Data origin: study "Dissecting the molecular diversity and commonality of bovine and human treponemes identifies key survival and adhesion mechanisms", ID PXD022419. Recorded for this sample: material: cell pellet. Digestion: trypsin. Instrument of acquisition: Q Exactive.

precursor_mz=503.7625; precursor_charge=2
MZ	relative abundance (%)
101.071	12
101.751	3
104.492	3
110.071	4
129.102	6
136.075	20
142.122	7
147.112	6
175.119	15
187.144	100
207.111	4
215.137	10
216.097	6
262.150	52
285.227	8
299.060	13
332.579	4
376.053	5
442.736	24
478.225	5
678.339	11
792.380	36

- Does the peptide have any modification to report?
  No, none to report.

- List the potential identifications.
  TINTVTDSR - confident, 99%

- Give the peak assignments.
  175.119 y1 | 262.150 y2 | 478.225 y4 | 678.339 y6 | 792.380 y7 | 215.137 b2 | 187.144 a2 | 216.097 internal NT

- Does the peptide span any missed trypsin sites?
  Missed sites: 0.